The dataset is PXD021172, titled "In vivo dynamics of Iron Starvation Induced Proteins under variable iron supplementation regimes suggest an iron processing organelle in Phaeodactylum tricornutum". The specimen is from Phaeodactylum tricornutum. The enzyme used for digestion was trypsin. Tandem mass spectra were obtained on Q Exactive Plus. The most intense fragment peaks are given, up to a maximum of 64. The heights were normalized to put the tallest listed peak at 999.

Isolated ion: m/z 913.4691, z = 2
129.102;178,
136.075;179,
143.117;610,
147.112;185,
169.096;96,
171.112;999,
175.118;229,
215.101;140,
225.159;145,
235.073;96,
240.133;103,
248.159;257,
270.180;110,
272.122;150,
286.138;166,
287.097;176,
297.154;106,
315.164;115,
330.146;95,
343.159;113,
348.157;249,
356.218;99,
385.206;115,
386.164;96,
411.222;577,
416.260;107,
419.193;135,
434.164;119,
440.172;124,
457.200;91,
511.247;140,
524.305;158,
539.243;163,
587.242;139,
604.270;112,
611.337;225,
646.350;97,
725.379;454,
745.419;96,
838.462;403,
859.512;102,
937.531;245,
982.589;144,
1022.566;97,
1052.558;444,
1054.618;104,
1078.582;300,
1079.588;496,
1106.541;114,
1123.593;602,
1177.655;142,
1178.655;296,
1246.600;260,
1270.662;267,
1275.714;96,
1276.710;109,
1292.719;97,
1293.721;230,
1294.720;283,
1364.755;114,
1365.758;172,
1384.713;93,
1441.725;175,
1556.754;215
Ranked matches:
1) VAVDGNFADVINSIYTK: very high
Chemical formula: C82H128N20O27
Error: -1.2 ppm
Share of listed intensity explained: 60%
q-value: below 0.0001
Protein match: Mitochondrial carrier protein (PHATRDRAFT_47954, B7G5H6)
Residues: 275-291
Organism: Phaeodactylum tricornutum
Peaks accounted for: b2 (171.112) | a2 (143.117) | y10 (1123.593) | y3 (411.222) | y6 (725.379) | y9 (1052.558) | y7 (838.462) | y11 (1270.662) | y2 (248.159) | y8 (937.531) | y5 (611.337) | y14 (1556.754) | y1 (147.112) | immonium Y (136.075) | y1-H2O (129.102) | int DGN (287.097) | y13 (1441.725) | int AVD (286.138) | b6-NH3 (539.243) | y4 (524.305) | int VDG (272.122) | int VD (215.101) | int DGNF (434.164) | b4 (385.206) | int INS (315.164) | int AVDG (343.159) | b3 (270.180) | int INS-H2O (297.154) | int VDGN (386.164) | y12 (1384.713)